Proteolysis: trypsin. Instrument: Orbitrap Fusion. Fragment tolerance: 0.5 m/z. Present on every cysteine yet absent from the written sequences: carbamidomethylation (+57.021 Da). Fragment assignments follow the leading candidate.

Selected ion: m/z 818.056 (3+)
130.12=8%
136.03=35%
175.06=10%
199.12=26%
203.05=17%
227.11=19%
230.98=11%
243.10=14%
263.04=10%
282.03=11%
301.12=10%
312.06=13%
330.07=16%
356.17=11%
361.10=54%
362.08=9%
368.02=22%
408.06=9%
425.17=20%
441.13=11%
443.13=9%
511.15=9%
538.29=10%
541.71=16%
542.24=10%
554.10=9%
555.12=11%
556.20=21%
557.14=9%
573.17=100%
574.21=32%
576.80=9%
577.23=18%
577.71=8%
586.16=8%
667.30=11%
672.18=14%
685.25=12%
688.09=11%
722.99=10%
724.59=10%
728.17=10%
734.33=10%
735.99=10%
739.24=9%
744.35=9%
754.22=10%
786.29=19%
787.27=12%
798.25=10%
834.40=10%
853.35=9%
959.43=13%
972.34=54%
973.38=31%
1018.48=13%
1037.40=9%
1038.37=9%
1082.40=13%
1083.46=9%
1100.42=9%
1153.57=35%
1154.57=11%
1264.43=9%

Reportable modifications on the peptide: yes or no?
No, none.

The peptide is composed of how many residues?
Residues: 21.

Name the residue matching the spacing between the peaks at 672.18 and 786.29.
They sit 114.11 apart, and that matches asparagine (N) (residue mass 114.04).

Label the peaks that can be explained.
136.03: immonium Y
175.06: y1
199.12: a2
227.11: b2
356.17: b3
361.10: y3
362.08: y3 isotope
425.17: b4-18
443.13: b4
538.29: b5-18
555.12: y5-18
556.20: b5 or y5-17
573.17: y5
574.21: y5 isotope
586.16: b10-18^2
667.30: b6-18
672.18: y6
685.25: b6
754.22: y13^2
786.29: y7
787.27: y7 isotope
798.25: b7
972.34: y9
973.38: y9 isotope
1037.40: b18-18^2
1082.40: y10-18
1083.46: y10-18 isotope
1100.42: y10

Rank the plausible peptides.
LLESIELFDEYQGENVPDGER
How sure: confident
Other candidates: none found

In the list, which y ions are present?
y1, y3, y5, y6, y7, y9, y10 and y13.

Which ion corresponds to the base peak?
The ion y5 gives the peak at m/z 573.17; it corresponds to the last 5 residues (PDGER), charge 1+.

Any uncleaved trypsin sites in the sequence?
No, none.

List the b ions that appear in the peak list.
b2, b3, b4, b6 and b7.